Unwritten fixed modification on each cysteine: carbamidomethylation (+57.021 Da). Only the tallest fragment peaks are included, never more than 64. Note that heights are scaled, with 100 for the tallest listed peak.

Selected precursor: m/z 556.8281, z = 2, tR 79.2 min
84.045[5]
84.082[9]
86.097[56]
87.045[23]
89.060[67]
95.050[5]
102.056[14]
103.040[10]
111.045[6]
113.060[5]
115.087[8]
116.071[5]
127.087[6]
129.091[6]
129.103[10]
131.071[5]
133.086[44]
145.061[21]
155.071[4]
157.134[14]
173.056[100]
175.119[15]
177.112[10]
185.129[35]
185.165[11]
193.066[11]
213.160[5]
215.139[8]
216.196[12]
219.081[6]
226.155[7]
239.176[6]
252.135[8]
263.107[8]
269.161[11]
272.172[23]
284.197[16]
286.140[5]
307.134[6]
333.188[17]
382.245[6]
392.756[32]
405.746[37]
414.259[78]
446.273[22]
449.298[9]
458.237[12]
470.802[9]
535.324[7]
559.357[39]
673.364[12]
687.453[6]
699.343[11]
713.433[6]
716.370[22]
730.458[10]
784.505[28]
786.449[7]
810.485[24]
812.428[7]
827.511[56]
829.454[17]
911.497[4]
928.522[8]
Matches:
#1 LAVLSK[Carbamyl]GEPR | very likely
PTMs: carbamylation on K6 | Chemical formula: C48H85N15O15 | Calculated monoisotopic mass: 1111.6350 Da | Taxon: Candidatus Nitrospira | Measured neutral mass: 1111.642 Da | Order taken from the database: L1-A2, S5-K6, G7-E8
Marked peaks:
84.045,immonium E-H2O
86.097,immonium L/I
102.056,immonium E
157.134,a2
175.119,y1
185.129,b2
272.172,y2
284.197,b3
458.237,y4
699.343,y6-NH3
716.370,y6
812.428,y7-NH3
829.454,y7
911.497,y8-NH3
928.522,y8

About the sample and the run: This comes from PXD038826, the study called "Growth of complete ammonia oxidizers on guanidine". The sample was prepared from Candidatus Nitrospira inopinata. Enzymatic digestion was performed using trypsin. These are HCD spectra acquired on Q Exactive HF.